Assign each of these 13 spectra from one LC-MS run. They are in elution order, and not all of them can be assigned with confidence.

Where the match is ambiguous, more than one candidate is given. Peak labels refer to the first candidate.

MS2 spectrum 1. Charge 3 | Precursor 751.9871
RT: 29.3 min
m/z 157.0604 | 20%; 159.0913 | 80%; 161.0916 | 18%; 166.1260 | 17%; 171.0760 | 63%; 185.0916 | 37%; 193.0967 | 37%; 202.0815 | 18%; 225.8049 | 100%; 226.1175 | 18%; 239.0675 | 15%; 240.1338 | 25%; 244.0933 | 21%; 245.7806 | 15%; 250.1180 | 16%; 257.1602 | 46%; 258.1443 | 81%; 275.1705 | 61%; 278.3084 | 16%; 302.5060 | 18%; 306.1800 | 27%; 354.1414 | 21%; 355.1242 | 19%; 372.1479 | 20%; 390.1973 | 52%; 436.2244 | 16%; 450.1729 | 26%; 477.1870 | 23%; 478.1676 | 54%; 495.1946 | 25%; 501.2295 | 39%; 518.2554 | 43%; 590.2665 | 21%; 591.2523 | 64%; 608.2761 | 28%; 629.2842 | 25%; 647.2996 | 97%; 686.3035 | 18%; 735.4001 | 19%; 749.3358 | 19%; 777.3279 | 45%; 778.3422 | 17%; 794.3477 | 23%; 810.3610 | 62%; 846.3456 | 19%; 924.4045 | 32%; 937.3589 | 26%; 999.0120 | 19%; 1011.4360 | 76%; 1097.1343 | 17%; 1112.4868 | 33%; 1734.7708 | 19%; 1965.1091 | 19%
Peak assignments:
y2 275.1705
y3 390.1973
y4 518.2554
y5 647.2996
y6 810.3610
y7 924.4045
y8 1011.4360
y9 1112.4868
b2 244.0933
b4 495.1946
b5 608.2761
y2-H2O 257.1602
y2-NH3 258.1443
y4-NH3 501.2295
y5-H2O 629.2842
b4-H2O 477.1870
b4-NH3 478.1676
b5-H2O 590.2665
b5-NH3 591.2523
b6-NH3 777.3279
b7-NH3 937.3589
int(SN) 202.0815
int(QDQ) 372.1479
Imm-W 159.0913
Sequence: QDGH[+57.0215]LWC[+57.0215]STTSNYEQDQK - 0.60; or [+57.0215]-QDGHLWC[+57.0215]STTSNYEQDQK - 0.10; or none of these - 0.30

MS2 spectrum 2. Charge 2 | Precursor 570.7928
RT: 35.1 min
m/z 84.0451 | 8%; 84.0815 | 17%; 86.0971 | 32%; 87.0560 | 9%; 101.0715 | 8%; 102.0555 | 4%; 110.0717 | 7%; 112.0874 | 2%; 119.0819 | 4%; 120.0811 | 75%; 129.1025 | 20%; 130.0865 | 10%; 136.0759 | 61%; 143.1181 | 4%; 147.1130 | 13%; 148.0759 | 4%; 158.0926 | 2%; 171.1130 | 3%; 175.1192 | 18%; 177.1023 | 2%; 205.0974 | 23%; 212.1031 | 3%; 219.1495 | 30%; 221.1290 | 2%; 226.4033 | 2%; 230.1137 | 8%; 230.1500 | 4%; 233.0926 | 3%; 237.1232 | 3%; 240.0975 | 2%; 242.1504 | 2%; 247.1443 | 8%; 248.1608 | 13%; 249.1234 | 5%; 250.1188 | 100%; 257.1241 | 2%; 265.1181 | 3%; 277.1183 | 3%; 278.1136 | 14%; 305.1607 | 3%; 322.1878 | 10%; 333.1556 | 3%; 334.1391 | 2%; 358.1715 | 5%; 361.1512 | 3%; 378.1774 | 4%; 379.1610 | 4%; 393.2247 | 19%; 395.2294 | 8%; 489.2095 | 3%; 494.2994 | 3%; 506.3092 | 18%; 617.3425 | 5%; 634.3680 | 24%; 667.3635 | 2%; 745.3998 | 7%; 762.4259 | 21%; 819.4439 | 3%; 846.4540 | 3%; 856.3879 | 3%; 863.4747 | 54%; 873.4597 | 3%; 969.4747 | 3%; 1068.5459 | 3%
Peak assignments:
y1 175.1192
y2 322.1878
y3 393.2247
y4 506.3092
y5 634.3680
y6 762.4259
y7 863.4747
b2 278.1136
b3 379.1610
y1-NH3 158.0926
y2-NH3 305.1607
y5-NH3 617.3425
y6-NH3 745.3998
y7-NH3 846.4540
b3-H2O 361.1512
b4-H2O 489.2095
a1 87.0560
a2 250.1188
int(TQ-H2O) 212.1031
int(TQ) 230.1137
int(YT-CO) 237.1232
int(QL) 242.1504
int(QQ) 257.1241
int(YT) 265.1181
int(TQQ) 358.1715
Imm-Q-NH3 84.0451
Imm-L/I 86.0971
Imm-Q 101.0715
Imm-R-NH3 112.0874
Imm-F 120.0811
Imm-Y 136.0759
Sequence: [+57.0215]-GYTQQLAFR - 0.65; or none of these - 0.35

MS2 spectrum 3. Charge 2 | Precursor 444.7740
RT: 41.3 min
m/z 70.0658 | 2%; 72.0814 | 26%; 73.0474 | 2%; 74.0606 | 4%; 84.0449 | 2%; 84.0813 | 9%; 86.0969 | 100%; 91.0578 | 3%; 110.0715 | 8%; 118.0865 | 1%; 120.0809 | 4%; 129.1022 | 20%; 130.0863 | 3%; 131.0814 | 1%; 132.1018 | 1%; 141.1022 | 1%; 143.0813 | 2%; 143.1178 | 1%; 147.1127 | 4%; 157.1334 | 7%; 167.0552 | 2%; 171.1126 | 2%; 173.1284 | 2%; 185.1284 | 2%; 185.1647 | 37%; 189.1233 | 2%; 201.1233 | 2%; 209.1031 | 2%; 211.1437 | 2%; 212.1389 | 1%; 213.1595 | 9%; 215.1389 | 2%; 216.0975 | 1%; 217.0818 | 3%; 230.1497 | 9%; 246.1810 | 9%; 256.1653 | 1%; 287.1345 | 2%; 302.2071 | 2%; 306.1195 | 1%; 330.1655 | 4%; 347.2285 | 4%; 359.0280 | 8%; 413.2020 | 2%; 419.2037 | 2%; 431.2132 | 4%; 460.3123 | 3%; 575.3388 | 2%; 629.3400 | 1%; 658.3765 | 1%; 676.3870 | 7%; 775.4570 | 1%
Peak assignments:
y1 118.0865
y2 246.1810
y3 347.2285
y4 460.3123
y5 575.3388
y6 676.3870
y7 775.4570
b2 213.1595
y6-H2O 658.3765
a2 185.1647
int(VT-CO) 173.1284
int(VT) 201.1233
int(TK-H2O) 212.1389
int(LT) 215.1389
int(TD) 217.0818
int(TK) 230.1497
int(TDL) 330.1655
int(TDLT) 431.2132
Imm-V 72.0814
Imm-T 74.0606
Imm-K-NH3 84.0813
Imm-L/I 86.0969
Sequence: LVTDLTKV - 0.98
PTMs: none | Share of listed intensity explained: 72% | Bond coverage: 7 of 7 | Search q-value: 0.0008 | Peptide ends: one end was not made by the enzyme

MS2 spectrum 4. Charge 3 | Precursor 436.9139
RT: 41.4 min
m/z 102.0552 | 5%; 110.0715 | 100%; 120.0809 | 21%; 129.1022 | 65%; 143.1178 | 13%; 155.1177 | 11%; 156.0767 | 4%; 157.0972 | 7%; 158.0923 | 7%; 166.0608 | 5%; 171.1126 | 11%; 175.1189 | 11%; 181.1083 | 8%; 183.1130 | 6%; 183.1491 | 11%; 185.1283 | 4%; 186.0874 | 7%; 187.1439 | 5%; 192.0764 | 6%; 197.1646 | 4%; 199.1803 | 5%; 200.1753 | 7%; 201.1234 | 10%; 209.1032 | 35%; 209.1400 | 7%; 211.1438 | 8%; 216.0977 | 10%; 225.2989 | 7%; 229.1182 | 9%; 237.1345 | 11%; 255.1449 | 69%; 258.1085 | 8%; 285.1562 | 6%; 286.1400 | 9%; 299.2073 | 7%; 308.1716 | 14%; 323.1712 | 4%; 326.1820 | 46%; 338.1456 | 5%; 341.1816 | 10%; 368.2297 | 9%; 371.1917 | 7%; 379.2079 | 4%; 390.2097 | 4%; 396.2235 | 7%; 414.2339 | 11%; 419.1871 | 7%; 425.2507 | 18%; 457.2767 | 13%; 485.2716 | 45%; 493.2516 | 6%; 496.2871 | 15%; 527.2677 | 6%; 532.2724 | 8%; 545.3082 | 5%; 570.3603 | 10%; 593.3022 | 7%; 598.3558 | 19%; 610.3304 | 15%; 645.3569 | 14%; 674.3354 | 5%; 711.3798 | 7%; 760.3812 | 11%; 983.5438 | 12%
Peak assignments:
y2 255.1449
y3 326.1820
y4 425.2507
y5 496.2871
y6 610.3304
y7 711.3798
b3 299.2073
b4 414.2339
b5 485.2716
b6 598.3558
b10 983.5438
y2-H2O 237.1345
y3-H2O 308.1716
y6-NH3 593.3022
b2-NH3 211.1438
b4-H2O 396.2235
a2 200.1753
a5 457.2767
a6 570.3603
int(VA-CO) 143.1178
int(NA-CO) 158.0923
int(VA) 171.1126
int(AH-CO) 181.1083
int(AL) 185.1283
int(NA) 186.0874
int(AH) 209.1032
int(TN) 216.0977
int(ADA) 258.1085
int(NAV) 285.1562
int(VAD) 286.1400
int(ADAL) 371.1917
int(AVAH) 379.2079
Imm-H 110.0715
Sequence: KVADALTNAVAHV - 0.99
PTMs: none | Share of listed intensity explained: 66% | Bond coverage: 9 of 12 | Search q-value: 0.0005 | Protein match: Hemoglobin subunit alpha (HBA1, P69905) | Peptide ends: one end was not made by the enzyme

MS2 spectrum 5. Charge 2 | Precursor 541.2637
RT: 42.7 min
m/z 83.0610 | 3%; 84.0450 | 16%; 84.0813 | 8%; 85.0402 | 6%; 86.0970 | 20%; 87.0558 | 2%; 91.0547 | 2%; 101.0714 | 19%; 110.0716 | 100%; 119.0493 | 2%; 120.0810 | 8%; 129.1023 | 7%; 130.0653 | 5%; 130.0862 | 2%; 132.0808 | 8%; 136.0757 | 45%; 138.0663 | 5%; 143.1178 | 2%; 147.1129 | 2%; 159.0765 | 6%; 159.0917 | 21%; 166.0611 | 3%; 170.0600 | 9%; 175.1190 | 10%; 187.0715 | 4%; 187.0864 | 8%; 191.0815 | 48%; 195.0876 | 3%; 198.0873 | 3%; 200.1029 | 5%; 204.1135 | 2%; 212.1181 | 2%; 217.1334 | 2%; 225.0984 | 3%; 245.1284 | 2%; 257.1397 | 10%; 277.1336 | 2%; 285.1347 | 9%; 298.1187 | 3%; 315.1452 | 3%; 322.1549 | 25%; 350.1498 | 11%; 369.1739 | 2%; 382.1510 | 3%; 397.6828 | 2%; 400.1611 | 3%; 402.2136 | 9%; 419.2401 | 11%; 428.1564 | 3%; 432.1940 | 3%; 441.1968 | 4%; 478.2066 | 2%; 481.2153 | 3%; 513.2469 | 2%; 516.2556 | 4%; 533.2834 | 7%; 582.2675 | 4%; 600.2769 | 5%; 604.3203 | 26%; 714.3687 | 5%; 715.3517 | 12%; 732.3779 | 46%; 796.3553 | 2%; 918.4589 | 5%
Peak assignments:
y1 175.1190
y3 419.2401
y4 533.2834
y5 604.3203
y6 732.3779
y7 918.4589
b2 350.1498
b3 478.2066
y3-NH3 402.2136
y4-NH3 516.2556
y6-NH3 715.3517
a2 322.1549
Imm-Q-NH3 84.0450
Imm-N 87.0558
Imm-Q 101.0714
Imm-F 120.0810
Imm-Y 136.0757
Imm-W 159.0917
Sequence: YWQANPFR - 0.99
PTMs: none | Share of listed intensity explained: 45% | Bond coverage: 6 of 7 | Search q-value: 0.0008 | Protein match: Cartilage oligomeric matrix protein (COMP, P49747) | Peptide ends: one end was not made by the enzyme

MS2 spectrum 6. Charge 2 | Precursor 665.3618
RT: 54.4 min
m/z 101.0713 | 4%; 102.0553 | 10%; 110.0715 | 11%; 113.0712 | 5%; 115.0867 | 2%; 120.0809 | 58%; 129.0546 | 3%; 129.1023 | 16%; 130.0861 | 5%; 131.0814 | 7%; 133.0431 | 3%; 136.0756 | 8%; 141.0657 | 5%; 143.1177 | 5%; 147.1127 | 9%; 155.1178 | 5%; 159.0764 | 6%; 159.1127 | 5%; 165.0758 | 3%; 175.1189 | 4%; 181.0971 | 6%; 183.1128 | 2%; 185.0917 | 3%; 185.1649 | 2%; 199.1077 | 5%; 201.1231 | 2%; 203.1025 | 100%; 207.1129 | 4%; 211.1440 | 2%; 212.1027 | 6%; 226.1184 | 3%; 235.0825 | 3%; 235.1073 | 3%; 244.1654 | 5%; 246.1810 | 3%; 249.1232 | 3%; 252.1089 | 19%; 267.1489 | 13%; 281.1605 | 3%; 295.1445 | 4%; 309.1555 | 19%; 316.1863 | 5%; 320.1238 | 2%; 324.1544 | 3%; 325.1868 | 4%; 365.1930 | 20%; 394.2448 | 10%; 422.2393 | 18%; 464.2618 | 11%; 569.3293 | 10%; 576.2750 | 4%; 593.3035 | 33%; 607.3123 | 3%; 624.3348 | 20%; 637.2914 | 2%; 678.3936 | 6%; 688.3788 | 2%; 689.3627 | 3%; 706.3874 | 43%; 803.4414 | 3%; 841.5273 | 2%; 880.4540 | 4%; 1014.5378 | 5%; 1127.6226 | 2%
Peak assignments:
y2 203.1025
y3 316.1863
y6 624.3348
b2 252.1089
b3 365.1930
b4 464.2618
b5 593.3035
b6 706.3874
b7 803.4414
b9 1014.5378
b10 1127.6226
y2-H2O 185.0917
y6-NH3 607.3123
b2-NH3 235.0825
b5-NH3 576.2750
b6-H2O 688.3788
b6-NH3 689.3627
a6 678.3936
int(IP) 211.1440
int(PN) 212.1027
int(PPN) 309.1555
int(PNL) 325.1868
int(IPPN) 422.2393
Imm-E 102.0553
Imm-H 110.0715
Sequence: NHLVEIPPNLPS - 0.99
PTMs: none | Share of listed intensity explained: 59% | Bond coverage: 8 of 11 | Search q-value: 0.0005 | Protein match: Biglycan (BGN, P21810) | Peptide ends: one end was not made by the enzyme

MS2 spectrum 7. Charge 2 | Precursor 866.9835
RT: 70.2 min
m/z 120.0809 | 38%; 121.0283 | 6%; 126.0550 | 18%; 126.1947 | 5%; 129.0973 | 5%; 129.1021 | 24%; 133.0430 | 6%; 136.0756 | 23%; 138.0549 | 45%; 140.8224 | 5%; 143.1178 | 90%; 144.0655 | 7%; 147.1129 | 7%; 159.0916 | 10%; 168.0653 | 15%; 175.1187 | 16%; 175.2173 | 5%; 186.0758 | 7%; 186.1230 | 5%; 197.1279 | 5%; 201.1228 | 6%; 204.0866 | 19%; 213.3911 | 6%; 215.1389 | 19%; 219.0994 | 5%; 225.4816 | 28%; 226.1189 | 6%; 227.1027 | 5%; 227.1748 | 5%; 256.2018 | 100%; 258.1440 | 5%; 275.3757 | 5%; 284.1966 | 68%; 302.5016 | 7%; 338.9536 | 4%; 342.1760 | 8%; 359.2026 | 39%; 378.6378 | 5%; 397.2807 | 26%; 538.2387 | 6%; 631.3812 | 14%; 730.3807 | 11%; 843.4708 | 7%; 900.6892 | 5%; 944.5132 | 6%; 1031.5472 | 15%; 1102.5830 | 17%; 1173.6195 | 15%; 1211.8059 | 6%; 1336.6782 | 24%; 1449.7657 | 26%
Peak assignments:
y1 175.1187
y3 359.2026
y7 730.3807
y8 843.4708
y9 944.5132
y10 1031.5472
y11 1102.5830
y12 1173.6195
y13 1336.6782
y14 1449.7657
b2 284.1966
b3 397.2807
b5 631.3812
y3-NH3 342.1760
a1 143.1178
a2 256.2018
int(VP) 197.1279
int(TL) 215.1389
int(LI) 227.1748
Imm-Y 136.0756
Sequence: [+57.0215]-LLIYAASTLQSGVPSR - 0.70; or none of these - 0.30

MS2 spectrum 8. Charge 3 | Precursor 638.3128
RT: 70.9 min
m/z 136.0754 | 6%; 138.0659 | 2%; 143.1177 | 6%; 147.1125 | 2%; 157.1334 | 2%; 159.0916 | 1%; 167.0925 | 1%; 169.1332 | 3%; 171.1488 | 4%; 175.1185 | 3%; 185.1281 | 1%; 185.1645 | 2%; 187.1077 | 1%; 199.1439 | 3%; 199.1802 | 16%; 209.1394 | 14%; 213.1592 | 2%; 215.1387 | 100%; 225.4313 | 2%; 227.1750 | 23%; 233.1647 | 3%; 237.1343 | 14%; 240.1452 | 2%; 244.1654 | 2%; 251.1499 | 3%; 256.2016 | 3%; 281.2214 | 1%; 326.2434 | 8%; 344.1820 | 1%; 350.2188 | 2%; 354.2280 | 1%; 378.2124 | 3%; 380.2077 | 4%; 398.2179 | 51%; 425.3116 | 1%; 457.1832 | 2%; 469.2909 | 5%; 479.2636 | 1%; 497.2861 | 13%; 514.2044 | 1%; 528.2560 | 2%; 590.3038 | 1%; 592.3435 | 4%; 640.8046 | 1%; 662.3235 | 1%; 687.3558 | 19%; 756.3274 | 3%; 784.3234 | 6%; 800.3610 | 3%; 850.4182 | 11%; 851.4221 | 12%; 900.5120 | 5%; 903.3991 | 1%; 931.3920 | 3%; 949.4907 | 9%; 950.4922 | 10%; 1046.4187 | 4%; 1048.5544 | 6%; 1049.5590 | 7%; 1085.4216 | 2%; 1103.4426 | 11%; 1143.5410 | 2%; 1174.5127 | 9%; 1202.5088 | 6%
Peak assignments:
y2 215.1387
b3 398.2179
b4 497.2861
b10 1143.5410
b11++ 640.8046
b14++ 800.3610
b3-H2O 380.2077
a2 233.1647
a4 469.2909
int(LHV) 350.2188
int(GHFD) 457.1832
Sequence: FLHVPDTFEGHFDGVPV - 0.80; or none of these - 0.20

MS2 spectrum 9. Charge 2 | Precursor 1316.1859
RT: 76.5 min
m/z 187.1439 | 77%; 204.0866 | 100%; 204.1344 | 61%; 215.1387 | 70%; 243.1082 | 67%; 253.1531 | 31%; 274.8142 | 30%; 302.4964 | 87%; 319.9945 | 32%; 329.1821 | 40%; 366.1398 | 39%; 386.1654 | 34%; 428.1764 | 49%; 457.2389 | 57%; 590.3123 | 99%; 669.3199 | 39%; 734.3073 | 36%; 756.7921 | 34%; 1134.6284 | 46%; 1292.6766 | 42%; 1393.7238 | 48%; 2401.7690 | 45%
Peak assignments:
y1 204.1344
y5 590.3123
y10 1134.6284
y12 1292.6766
y13 1393.7238
b2 215.1387
b3 329.1821
b4 457.2389
b6 669.3199
a2 187.1439
int(NQ) 243.1082
int(QPDS) 428.1764
Sequence: TLNQPDSQLQLTTGNGLFLSEGLK[+57.0215] - 0.25; or TLNQPDSQLQLTTGNGLFLSE[+57.0215]GLK - 0.15; or none of these - 0.60

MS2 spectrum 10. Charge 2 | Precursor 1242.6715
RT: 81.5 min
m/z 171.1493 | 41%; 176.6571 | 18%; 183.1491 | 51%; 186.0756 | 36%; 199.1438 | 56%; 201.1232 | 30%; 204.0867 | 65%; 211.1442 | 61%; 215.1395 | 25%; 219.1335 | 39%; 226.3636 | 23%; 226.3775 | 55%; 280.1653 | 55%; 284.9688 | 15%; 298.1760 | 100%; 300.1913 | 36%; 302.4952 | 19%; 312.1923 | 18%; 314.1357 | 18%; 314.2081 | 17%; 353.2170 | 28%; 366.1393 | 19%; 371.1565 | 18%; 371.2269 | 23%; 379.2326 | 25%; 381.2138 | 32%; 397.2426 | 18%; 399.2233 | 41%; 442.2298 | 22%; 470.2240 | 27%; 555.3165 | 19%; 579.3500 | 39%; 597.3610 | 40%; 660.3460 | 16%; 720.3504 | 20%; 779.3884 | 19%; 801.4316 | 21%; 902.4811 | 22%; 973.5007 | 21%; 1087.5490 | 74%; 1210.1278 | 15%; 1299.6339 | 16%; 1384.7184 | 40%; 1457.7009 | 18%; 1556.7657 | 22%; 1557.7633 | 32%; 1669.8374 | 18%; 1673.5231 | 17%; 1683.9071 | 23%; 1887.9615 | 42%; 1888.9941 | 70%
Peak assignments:
y2 219.1335
y8 801.4316
y18 1887.9615
b2 199.1438
b3 300.1913
b4 397.2426
b6 597.3610
b16 1683.9071
y2-H2O 201.1232
y3-H2O 314.2081
b4-H2O 379.2326
b6-H2O 579.3500
a2 171.1493
int(VTP-H2O) 280.1653
int(VTP) 298.1760
int(TPL) 312.1923
int(PDT) 314.1357
int(PDTG) 371.1565
int(TGVL) 371.2269
int(TPLS) 399.2233
int(PDTGV) 470.2240
int(PPTNLH) 660.3460
Sequence: VVTPLSPPTNLHLEANPDTGVLTV - 0.90
PTMs: none | Share of listed intensity explained: 45% | Bond coverage: 6 of 23 | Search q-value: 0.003 | Protein match: Fibronectin (FN1, P02751) | Peptide ends: one end was not made by the enzyme

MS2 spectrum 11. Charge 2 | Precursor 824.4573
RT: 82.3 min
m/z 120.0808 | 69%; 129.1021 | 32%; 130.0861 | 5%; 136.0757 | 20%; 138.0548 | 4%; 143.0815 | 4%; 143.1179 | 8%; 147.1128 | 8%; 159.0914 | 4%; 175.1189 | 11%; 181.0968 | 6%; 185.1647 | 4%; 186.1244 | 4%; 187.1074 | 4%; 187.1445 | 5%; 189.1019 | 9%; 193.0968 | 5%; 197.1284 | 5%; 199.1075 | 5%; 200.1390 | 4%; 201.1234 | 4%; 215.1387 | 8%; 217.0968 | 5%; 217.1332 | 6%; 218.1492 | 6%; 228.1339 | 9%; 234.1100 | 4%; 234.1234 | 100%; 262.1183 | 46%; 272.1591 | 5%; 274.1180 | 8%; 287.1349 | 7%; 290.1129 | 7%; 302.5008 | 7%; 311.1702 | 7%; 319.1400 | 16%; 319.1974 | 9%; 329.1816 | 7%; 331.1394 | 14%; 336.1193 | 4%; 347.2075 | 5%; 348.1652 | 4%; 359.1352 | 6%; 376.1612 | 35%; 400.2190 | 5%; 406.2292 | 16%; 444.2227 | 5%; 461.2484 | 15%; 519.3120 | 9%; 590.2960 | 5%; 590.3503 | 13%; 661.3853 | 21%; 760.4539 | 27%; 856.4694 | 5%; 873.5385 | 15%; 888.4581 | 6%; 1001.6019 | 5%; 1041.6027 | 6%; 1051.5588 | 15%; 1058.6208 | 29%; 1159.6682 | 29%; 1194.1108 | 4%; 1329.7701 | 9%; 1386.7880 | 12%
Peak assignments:
y1 147.1128
y2 218.1492
y3 319.1974
y4 406.2292
y5 519.3120
y6 590.3503
y7 661.3853
y8 760.4539
y9 873.5385
y10 1001.6019
y11 1058.6208
y12 1159.6682
y14 1329.7701
y15 1386.7880
b2 262.1183
b3 319.1400
b4 376.1612
b6 590.2960
b9 888.4581
y1-H2O 129.1021
y1-NH3 130.0861
y2-H2O 200.1390
y2-NH3 201.1234
y11-NH3 1041.6027
a2 234.1234
a4 348.1652
int(AA) 143.0815
int(LT-CO) 187.1445
int(LT-H2O) 197.1284
int(LT) 215.1387
int(GGL) 228.1339
int(GLT) 272.1591
int(TGQ) 287.1349
int(GGLT) 329.1816
int(LTGQ) 400.2190
Imm-F 120.0808
Sequence: [+57.0215]-GFGGLTGQIVAALSTAK - 0.70; or none of these - 0.30

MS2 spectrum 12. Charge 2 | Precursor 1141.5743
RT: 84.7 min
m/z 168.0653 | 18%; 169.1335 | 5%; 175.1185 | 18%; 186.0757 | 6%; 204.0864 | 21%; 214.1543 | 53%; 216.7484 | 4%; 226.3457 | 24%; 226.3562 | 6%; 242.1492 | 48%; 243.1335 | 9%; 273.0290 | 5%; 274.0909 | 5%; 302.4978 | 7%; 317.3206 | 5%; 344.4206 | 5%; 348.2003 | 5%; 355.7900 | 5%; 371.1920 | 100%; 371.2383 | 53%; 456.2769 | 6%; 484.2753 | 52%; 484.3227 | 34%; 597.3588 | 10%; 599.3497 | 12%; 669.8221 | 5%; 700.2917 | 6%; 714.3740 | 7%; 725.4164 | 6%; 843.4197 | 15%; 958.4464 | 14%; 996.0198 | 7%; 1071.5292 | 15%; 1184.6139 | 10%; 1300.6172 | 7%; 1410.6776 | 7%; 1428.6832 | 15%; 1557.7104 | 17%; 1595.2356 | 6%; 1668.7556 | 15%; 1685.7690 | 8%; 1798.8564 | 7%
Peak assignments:
y1 175.1185
y3 371.2383
y4 484.3227
y5 599.3497
y6 714.3740
y7 843.4197
y8 958.4464
y9 1071.5292
y10 1184.6139
y12 1428.6832
y13 1557.7104
y14 1685.7690
b2 242.1492
b3 371.1920
b4 484.2753
b5 597.3588
b6 725.4164
y12-H2O 1410.6776
y14-NH3 1668.7556
a2 214.1543
a4 456.2769
int(LE) 243.1335
Sequence: [+57.0215]-ALEILQEEDLIDEDDIPVR - 0.75; or none of these - 0.25

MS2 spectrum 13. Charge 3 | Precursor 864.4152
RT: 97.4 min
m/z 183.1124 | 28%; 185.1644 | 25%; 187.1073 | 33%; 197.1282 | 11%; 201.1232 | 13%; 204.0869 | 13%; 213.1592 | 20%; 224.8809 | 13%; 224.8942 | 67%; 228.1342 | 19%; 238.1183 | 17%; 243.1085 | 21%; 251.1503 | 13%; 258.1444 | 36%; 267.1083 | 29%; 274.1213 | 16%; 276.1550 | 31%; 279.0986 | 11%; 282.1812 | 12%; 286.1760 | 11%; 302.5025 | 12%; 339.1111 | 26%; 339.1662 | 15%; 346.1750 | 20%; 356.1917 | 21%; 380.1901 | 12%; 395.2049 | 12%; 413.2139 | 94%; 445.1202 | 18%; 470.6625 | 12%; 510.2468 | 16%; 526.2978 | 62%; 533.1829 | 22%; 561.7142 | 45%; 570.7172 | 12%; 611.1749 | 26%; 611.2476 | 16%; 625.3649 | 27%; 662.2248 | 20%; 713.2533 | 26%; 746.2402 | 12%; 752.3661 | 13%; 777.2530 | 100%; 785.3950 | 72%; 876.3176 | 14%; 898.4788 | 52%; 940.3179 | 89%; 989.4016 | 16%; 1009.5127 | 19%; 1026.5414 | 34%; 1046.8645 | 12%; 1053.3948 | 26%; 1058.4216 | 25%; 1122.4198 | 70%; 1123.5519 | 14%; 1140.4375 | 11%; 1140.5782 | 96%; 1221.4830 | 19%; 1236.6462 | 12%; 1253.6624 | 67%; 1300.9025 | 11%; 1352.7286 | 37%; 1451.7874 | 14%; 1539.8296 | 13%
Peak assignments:
y2 276.1550
y3 413.2139
y4 526.2978
y5 625.3649
y6 785.3950
y7 898.4788
y8 1026.5414
y9 1140.5782
y10 1253.6624
y11 1352.7286
y12 1451.7874
b4 533.1829
b5 662.2248
b6 777.2530
b7 940.3179
b8 1053.3948
b9 1140.4375
y2-H2O 258.1444
y3-H2O 395.2049
y8-NH3 1009.5127
y9-NH3 1123.5519
y10-NH3 1236.6462
b2-CH4SO 238.1183
b6-CH4SO 713.2533
b7-CH4SO 876.3176
b8-CH4SO 989.4016
b9-H2O 1122.4198
b10-H2O 1221.4830
a2 274.1213
int(LS-H2O) 183.1124
int(VL-CO) 185.1644
int(SV) 187.1073
int(LS) 201.1232
int(VL) 213.1592
int(LN) 228.1342
int(NQ) 243.1085
int(LH) 251.1503
int(HE) 267.1083
int(DY) 279.0986
int(SVV) 286.1760
int(LNQ) 356.1917
int(LHE) 380.1901
int(C[+57.0215]VLH) 510.2468
Sequence: [+57.0215]-M[+15.9949]PC[+57.0215]AEDYLSVVLNQLC[+57.0215]VLHEK - 0.40; or [+57.0215]-MP[+15.9949]C[+57.0215]AEDYLSVVLNQLC[+57.0215]VLHEK - 0.25; or none of these - 0.35

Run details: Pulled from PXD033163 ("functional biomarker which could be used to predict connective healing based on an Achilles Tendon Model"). Sampled organism(s): Homo sapiens. Recorded for this sample: material: Achilles tendon biopsy; clinical group: acute Achilles tendon rupture; method: C18 nanoLC, Q Exactive HF, data-dependent HCD. Protease used: trypsin. Fragmentation = HCD.